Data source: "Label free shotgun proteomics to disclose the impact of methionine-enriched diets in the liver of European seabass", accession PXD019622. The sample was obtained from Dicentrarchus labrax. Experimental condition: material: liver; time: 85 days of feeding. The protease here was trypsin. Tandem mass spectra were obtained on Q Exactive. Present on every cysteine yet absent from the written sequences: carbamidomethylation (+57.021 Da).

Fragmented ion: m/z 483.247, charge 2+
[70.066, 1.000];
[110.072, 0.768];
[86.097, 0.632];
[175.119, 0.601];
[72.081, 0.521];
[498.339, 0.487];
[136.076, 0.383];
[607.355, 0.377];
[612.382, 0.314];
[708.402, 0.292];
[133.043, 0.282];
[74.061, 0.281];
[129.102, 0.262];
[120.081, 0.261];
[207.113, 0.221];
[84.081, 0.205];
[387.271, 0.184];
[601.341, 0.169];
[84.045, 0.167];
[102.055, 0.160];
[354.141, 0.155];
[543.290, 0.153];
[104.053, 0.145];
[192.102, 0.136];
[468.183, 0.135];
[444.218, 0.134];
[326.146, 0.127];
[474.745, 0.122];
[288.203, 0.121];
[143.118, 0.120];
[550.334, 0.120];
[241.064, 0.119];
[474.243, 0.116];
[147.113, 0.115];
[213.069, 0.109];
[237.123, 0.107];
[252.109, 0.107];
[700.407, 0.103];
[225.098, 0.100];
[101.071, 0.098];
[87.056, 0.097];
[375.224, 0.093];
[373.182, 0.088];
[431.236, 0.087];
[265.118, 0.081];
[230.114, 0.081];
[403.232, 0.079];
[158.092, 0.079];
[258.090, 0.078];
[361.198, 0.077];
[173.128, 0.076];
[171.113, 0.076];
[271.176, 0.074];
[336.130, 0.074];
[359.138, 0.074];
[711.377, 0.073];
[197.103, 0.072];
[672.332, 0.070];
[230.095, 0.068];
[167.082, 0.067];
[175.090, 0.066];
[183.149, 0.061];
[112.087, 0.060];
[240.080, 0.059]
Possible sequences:
  CPTGYVLR (prob. 0.99)
Modifications: only the fixed ones
Chemical formula: C42H68N12O12S
Calculated mass: 964.4800 Da
Matched intensity: 47%
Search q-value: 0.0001
Neutral mass: 964.479 Da
Order taken from the database: none
Matched peaks: y1 at 175.119, y2 at 288.203, y3 at 387.271, y4 at 550.334, y5 at 607.355, y6 at 708.402, y7++ at 403.232, b2 at 258.090, b3 at 359.138, y1-NH3 at 158.092, y2-NH3 at 271.176, b2-H2O at 240.080, a1 at 133.043, a2 at 230.095, precursor-H2O++ at 474.243, imm. P at 70.066, imm. V at 72.081, imm. T at 74.061, imm. L/I at 86.097, imm. R-NH3 at 112.087, imm. Y at 136.076, precursor-H2O++ isotope at 474.745